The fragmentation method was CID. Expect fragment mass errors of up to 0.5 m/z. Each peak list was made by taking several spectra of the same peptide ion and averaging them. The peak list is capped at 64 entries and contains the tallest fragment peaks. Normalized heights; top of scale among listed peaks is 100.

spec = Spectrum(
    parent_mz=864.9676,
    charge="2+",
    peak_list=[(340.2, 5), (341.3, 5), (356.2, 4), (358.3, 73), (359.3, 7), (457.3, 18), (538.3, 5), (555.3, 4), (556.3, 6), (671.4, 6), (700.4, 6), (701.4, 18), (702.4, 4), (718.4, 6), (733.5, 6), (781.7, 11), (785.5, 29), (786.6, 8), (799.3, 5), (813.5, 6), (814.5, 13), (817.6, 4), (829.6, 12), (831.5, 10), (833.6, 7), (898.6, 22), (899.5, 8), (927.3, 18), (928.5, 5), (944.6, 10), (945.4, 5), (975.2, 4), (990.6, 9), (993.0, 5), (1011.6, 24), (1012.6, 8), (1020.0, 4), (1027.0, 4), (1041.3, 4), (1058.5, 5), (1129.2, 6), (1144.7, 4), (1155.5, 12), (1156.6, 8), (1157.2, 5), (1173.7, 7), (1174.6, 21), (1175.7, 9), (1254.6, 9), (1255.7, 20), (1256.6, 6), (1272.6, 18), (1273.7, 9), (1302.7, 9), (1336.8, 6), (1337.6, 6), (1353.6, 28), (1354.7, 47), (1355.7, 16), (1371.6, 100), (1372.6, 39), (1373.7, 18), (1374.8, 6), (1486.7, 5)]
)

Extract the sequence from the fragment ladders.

Precursor record: m/z 864.9676 | charge 2+ | neutral mass 1727.921 Da.

Take water plus a proton (19.018) as the start and read the y series from the C-terminus:
y(n) 358.3: +339.3 = a gap of unknown composition
y(n) 457.3: +99.0 = V
y(n) 556.3: +99.0 = V
y(n) 671.4: +115.1 = D
y(n) 785.5: +114.1 = N
y(n) 898.6: +113.1 = L/I
y(n) 1011.6: +113.0 = L/I
y(n) 1174.6: +163.0 = Y
y(n) 1302.7: +128.1 = K/Q
y(n) 1486.7: +184.0 = perhaps A + L/I, or P + S (order unknown)
Subtract the last y ion from the whole peptide (MH+): 242.2 = perhaps E + L/I, or K/Q + N (order unknown)

The b-ion series, read from the N-terminus, with a start of 1.007 (one proton):
b(n) 356.2: +355.2 = a gap of unknown composition
b(n) 555.3: +199.1 = perhaps A + K/Q (order unknown)
b(n) 718.4: +163.1 = Y
b(n) 831.5: +113.1 = L/I
b(n) 944.6: +113.1 = L/I
b(n) 1058.5: +113.9 = N
b(n) 1173.7: +115.2 = D
b(n) 1272.6: +98.9 = V
b(n) 1371.6: +99.0 = V
From the final b ion to the whole peptide (MH+ minus water): 339.3 = a gap of unknown composition

Given the precursor mass, the b ion at 356.2 and the y ion at 1486.7 break bonds that are 113.0 apart: L/I
Given the precursor mass, the b ion at 356.2 and the y ion at 1302.7 break bonds that are 71.0 apart: A

These singly charged ions give only part of the sequence: {242.2}LA(K/Q)YLLNDVV{339.3}. Leu and Ile weigh the same, so both are written L.

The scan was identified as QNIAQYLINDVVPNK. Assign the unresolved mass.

QN weighs 242.102, for the gap of 242.2.
PNK weighs 339.191, for the gap of 339.3.
The peptide's calculated mass is 1727.921 Da.

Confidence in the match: firm, 99%
Peak identities: b12 = 1371.6; y3 = 358.3; b12-NH3 = 1354.7; b12 iso1 = 1372.6; y7 = 785.5; b12-H2O = 1353.6; y9 = 1011.6; y8 = 898.6; y10 = 1174.6; b11-NH3 = 1255.7; b6-NH3 = 701.4; b11 = 1272.6; y4 = 457.3; b12-NH3 iso1 = 1355.7; b7-NH3 = 814.5; b10-H2O = 1155.5; b8 = 944.6; b7 = 831.5; y11 = 1302.7; y10 iso1 = 1175.7; b11 iso1 = 1273.7; b11-H2O = 1254.6; y9 iso1 = 1012.6; y8 iso1 = 899.5; y7 iso1 = 786.6; y3 iso1 = 359.3; b10 = 1173.7; y5 = 556.3; b11-NH3 iso1 = 1256.6; b6-H2O = 700.4; b7-H2O = 813.5; b6 = 718.4; y6 = 671.4; y3-H2O = 340.2; y13 = 1486.7; b8 iso1 = 945.4; b9 = 1058.5; b3 = 356.2; b5 = 555.3; b6-NH3 iso1 = 702.4